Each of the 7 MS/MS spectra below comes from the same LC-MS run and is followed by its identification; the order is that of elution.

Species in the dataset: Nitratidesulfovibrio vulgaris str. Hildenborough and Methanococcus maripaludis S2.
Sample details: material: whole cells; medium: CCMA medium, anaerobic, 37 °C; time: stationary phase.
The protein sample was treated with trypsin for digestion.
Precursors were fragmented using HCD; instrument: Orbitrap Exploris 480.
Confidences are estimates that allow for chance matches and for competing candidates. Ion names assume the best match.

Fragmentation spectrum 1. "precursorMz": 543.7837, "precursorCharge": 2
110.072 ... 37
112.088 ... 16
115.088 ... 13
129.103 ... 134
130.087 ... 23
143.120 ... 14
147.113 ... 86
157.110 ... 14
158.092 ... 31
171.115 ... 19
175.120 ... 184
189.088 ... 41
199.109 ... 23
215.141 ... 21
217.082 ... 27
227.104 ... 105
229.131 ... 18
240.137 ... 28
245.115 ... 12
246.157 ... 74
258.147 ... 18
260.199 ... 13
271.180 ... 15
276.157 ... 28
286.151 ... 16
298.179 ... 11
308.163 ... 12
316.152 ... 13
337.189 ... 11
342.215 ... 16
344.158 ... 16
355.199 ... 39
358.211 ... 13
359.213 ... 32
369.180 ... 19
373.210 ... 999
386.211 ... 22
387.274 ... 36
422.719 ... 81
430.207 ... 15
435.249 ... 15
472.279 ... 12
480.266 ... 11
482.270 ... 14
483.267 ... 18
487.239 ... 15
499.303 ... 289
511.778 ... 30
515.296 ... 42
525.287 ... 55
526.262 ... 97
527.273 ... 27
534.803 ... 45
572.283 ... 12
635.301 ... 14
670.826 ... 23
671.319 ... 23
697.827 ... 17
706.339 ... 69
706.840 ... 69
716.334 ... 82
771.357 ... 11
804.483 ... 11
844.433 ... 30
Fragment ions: 175.120 -> y1, 386.211 -> y3, 572.283 -> y5, 716.334 -> y7, 844.433 -> y8, 422.719 -> y8++, 487.239 -> y9++, 258.147 -> b5++, 157.110 -> y1-H2O, 158.092 -> y1-NH3, 215.141 -> a2, 112.088 -> R-NH3 immonium
ID: LEKGSGEPNR (highly likely, 90%)
Modified residues: none; Calculated mass: 1085.5465 Da; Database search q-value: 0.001

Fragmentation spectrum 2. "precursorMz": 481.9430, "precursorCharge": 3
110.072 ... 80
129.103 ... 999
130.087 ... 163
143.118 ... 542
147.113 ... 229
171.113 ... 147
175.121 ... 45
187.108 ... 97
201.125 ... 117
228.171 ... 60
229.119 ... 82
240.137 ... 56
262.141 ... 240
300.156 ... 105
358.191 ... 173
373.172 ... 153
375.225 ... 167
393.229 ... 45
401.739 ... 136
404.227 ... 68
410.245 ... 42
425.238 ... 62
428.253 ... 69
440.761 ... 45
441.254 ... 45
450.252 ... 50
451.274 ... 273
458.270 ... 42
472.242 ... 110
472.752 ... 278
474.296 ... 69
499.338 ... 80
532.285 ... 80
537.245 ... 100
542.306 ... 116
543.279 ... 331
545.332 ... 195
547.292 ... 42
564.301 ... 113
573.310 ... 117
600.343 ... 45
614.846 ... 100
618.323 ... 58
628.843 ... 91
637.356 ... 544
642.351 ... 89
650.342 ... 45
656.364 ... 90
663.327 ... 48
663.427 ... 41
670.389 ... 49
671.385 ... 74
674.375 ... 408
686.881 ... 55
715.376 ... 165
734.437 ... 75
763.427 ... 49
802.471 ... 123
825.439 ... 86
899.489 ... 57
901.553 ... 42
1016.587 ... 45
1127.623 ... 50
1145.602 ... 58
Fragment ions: 147.113 -> y1, 262.141 -> y2, 375.225 -> y3, 474.296 -> y4, 545.332 -> y5, 674.375 -> y6, 802.471 -> y7, 401.739 -> y7++, 451.274 -> y8++, 1145.602 -> y10, 573.310 -> y10++, 637.356 -> y11++, 425.238 -> y11+++, 171.113 -> b2, 428.253 -> b4, 543.279 -> b5, 642.351 -> b6, 899.489 -> b8, 450.252 -> b8++, 129.103 -> y1-H2O, 130.087 -> y1-NH3, 656.364 -> y6-H2O, 393.229 -> y7-NH3++, 564.301 -> y10-H2O++, 628.843 -> y11-NH3++, 410.245 -> b4-H2O, 143.118 -> a2, 201.125 -> LD-CO internal, 228.171 -> VK internal, 229.119 -> LD internal, 300.156 -> EAV internal, 373.172 -> KED internal, 472.242 -> VKED internal
ID: AVKEDVKEAVLDK (almost certain, 99%)
Modified residues: none; Calculated mass: 1442.7981 Da; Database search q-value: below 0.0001

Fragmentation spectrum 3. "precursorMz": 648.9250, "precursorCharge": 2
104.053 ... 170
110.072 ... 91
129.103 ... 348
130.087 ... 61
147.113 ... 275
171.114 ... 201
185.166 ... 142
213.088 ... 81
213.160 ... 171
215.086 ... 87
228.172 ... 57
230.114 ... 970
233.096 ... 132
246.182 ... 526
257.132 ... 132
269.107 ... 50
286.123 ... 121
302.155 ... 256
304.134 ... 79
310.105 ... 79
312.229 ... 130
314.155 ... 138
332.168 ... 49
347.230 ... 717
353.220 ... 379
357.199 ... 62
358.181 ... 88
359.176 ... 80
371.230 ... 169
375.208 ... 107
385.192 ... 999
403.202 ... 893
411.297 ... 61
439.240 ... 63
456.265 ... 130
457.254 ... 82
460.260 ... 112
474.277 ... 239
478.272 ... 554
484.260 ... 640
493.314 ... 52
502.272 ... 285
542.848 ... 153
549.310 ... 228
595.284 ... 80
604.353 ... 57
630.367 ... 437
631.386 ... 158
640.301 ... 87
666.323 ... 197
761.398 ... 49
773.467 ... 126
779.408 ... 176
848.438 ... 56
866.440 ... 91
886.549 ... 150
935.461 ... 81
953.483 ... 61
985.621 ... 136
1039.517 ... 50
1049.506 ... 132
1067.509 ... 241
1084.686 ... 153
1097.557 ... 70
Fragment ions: 147.113 -> y1, 773.467 -> y6, 886.549 -> y7, 985.621 -> y8, 493.314 -> y8++, 1084.686 -> y9, 542.848 -> y9++, 213.160 -> b2, 312.229 -> b3, 411.297 -> b4, 129.103 -> y1-H2O, 130.087 -> y1-NH3, 185.166 -> a2
ID: VIVVINKIDRK (highly likely, 90%)
Modified residues: none; Calculated mass: 1295.8289 Da; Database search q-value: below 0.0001

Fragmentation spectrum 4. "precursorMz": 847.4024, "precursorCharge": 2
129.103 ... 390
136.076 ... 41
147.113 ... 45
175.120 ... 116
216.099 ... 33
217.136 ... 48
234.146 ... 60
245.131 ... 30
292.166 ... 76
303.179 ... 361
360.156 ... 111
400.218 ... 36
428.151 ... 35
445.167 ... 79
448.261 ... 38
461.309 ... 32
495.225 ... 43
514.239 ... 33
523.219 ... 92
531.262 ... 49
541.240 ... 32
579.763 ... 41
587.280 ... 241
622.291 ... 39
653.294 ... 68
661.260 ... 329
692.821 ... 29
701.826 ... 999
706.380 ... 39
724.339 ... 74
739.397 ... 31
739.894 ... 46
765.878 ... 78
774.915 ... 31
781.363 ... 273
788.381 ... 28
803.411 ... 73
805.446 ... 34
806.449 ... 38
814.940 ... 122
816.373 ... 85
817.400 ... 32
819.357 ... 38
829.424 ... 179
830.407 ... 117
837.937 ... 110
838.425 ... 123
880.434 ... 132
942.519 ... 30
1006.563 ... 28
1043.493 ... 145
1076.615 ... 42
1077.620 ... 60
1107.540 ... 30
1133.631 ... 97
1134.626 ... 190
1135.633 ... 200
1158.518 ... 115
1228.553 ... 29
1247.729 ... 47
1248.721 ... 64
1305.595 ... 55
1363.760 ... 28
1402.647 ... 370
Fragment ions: 175.120 -> y1, 587.280 -> y5, 724.339 -> y6, 781.363 -> y7, 880.434 -> y8, 1043.493 -> y9, 1158.518 -> y10, 579.763 -> y10++, 1305.595 -> y11, 653.294 -> y11++, 1402.647 -> y12, 701.826 -> y12++, 765.878 -> y13++, 292.166 -> b2, 1107.540 -> b9, 692.821 -> y12-H2O++, 217.136 -> PF-CO internal, 245.131 -> PF internal, 360.156 -> PFD internal, 523.219 -> PFDY internal, 622.291 -> PFDYV internal, 136.076 -> Y immonium
ID: YKPFDYVGHPEADR (highly likely, 90%)
Modified residues: none; Calculated mass: 1692.7896 Da; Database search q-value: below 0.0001

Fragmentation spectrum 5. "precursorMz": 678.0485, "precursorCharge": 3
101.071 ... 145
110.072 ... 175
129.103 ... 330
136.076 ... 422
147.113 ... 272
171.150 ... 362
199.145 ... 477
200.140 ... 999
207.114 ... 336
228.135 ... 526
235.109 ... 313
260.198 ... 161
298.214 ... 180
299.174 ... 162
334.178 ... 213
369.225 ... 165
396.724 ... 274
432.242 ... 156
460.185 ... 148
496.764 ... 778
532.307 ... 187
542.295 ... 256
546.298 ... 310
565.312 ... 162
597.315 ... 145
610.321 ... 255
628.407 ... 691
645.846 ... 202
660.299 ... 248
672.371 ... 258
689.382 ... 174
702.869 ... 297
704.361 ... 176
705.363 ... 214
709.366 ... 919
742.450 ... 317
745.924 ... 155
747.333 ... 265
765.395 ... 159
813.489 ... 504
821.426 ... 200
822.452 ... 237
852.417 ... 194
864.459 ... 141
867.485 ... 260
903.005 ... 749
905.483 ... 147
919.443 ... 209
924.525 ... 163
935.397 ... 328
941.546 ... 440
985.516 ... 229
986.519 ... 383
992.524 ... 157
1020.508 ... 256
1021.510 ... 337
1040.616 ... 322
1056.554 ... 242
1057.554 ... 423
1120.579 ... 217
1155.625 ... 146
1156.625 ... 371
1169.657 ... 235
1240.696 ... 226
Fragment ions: 147.113 -> y1, 260.198 -> y2, 628.407 -> y6, 742.450 -> y7, 813.489 -> y8, 941.546 -> y9, 1040.616 -> y10, 1169.657 -> y11, 1240.696 -> y12, 689.382 -> y13++, 745.924 -> y14++, 867.485 -> y16++, 903.005 -> y17++, 228.135 -> b2, 299.174 -> b3, 542.295 -> b5, 396.724 -> b7++, 432.242 -> b8++, 992.524 -> b9, 496.764 -> b9++, 546.298 -> b10++, 645.846 -> b12++, 702.869 -> b13++, 129.103 -> y1-H2O, 924.525 -> y9-NH3, 821.426 -> b16-H2O++, 200.140 -> a2, 672.371 -> precursor-NH3+++, 101.071 -> Q immonium, 110.072 -> H immonium
ID: NLAKDIHAEVQANPGTLIK (almost certain, 99%)
Modified residues: none; Calculated mass: 2031.1113 Da; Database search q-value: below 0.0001
Probable second peptide in the scan: VVVAYIPNEPPR (2+, m/z 677.38): 199.145 -> b2, 298.214 -> b3, 369.225 -> y3, 709.366 -> y6, 822.452 -> y7, 985.516 -> y8, 1056.554 -> y9, 1155.625 -> y10

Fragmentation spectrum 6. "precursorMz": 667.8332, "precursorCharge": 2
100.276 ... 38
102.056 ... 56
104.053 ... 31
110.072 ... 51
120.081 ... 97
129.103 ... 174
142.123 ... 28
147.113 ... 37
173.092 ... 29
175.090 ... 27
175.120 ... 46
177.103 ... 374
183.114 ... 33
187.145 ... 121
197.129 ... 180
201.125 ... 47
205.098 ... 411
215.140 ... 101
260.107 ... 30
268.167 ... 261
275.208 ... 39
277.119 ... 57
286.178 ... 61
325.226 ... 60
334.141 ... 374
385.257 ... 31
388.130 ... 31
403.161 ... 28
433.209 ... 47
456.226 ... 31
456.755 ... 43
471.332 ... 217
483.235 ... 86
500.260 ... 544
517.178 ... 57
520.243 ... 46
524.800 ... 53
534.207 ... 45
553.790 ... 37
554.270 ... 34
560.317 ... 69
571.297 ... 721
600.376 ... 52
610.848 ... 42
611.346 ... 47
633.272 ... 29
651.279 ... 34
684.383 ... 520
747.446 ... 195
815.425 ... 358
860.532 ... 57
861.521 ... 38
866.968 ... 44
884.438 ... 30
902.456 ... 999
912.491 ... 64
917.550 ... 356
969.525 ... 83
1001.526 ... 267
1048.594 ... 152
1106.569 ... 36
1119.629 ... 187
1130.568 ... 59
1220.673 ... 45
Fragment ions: 175.120 -> y1, 500.260 -> y4, 571.297 -> y5, 684.383 -> y6, 815.425 -> y7, 902.456 -> y8, 1001.526 -> y9, 1130.568 -> y10, 205.098 -> b2, 334.141 -> b3, 433.209 -> b4, 520.243 -> b5, 651.279 -> b6, 483.235 -> y4-NH3, 554.270 -> y5-NH3, 884.438 -> y8-H2O, 633.272 -> b6-H2O, 177.103 -> a2, 277.119 -> FE internal, 102.056 -> E immonium, 104.053 -> M immonium, 120.081 -> F immonium
ID: GFEVSMIAPNNR (almost certain, 99%)
Modified residues: none; Calculated mass: 1333.6449 Da; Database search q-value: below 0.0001
Probable second peptide in the scan: LTAMGIFEPVKK (2+, m/z 667.39): 147.113 -> y1, 215.140 -> b2, 275.208 -> y2, 286.178 -> b3, 471.332 -> y4, 600.376 -> y5, 747.446 -> y6, 860.532 -> y7, 917.550 -> y8, 1048.594 -> y9, 1119.629 -> y10, 1220.673 -> y11

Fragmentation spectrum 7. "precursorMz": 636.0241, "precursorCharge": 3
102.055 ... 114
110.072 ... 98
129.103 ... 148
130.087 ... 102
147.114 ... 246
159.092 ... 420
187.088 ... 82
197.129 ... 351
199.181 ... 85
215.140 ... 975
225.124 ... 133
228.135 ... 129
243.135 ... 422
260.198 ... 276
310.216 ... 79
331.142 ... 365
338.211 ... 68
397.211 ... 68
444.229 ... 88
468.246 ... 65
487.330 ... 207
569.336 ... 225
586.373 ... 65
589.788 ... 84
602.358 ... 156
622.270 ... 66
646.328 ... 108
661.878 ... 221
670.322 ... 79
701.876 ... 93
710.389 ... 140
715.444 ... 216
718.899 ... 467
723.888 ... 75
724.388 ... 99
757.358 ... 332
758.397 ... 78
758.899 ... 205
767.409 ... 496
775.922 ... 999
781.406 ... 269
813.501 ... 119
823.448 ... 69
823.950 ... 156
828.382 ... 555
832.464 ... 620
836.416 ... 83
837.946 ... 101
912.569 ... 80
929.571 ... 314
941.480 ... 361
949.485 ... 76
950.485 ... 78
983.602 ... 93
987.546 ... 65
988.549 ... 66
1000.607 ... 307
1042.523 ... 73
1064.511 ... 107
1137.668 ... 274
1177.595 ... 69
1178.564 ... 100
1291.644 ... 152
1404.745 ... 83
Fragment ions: 147.114 -> y1, 260.198 -> y2, 487.330 -> y4, 602.358 -> y5, 715.444 -> y6, 929.571 -> y8, 1000.607 -> y9, 1137.668 -> y10, 569.336 -> y10++, 661.878 -> y12++, 718.899 -> y13++, 775.922 -> y14++, 832.464 -> y15++, 243.135 -> b2, 129.103 -> y1-H2O, 130.087 -> y1-NH3, 710.389 -> y13-NH3++, 767.409 -> y14-NH3++, 823.950 -> y15-NH3++, 225.124 -> b2-H2O, 338.211 -> b3-H2O, 102.055 -> a1, 215.140 -> a2, 228.135 -> IN internal, 110.072 -> H immonium
ID: ELINNGQHATLLDNILK (almost certain, 99%)
Modified residues: none; Calculated mass: 1905.0320 Da; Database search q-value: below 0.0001
Probable second peptide in the scan: SGWLASAMASYK (2+, m/z 636.31): 331.142 -> b3, 397.211 -> y3, 444.229 -> b4, 468.246 -> y4, 670.322 -> y6, 757.358 -> y7, 941.480 -> y9